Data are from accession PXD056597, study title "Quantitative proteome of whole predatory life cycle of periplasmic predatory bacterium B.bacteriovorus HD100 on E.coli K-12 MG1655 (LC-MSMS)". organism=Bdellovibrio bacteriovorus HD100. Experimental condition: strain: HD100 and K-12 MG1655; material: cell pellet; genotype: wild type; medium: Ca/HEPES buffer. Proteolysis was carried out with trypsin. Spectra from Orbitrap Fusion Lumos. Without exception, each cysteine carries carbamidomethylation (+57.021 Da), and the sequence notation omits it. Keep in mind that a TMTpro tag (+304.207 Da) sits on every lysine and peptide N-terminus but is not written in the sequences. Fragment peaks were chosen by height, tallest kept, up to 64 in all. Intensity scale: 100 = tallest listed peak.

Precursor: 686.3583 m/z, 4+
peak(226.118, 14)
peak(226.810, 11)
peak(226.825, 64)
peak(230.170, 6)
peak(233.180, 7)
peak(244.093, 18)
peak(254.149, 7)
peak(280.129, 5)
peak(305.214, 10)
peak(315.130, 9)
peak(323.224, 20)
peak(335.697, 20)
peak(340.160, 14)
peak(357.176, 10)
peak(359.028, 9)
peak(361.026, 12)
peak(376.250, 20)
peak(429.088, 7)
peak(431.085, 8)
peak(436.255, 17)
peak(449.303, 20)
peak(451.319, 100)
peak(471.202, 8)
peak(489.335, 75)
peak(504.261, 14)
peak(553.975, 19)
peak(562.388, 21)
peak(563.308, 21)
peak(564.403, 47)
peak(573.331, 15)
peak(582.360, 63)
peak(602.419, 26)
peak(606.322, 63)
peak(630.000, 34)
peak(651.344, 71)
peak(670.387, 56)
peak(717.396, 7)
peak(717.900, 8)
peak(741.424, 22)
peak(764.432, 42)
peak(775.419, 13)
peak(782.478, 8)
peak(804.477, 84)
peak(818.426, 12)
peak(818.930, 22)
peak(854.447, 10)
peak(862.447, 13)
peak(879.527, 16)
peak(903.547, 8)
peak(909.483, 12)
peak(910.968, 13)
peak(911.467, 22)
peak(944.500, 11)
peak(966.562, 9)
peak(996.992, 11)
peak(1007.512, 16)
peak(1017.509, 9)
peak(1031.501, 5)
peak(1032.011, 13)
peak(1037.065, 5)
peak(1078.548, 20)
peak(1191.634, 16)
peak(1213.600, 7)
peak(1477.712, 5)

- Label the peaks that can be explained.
  451.319 [y1]; 582.360 [y2]; 782.478 [y4]; 879.527 [y5]; 966.562 [y6]; 436.255 [b1]; 651.344 [b3]; 764.432 [b4]; 1007.512 [b6]; 1078.548 [b7]; 1191.634 [b8]; 315.130 [int. QDA]; 340.160 [int. PQN]; 357.176 [int. IQD]; 471.202 [int. PQNM]; 305.214 [whole tag]

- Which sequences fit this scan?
  MSQIQDALPQNMDSPTVMK
Certainty: high

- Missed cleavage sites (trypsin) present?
  No.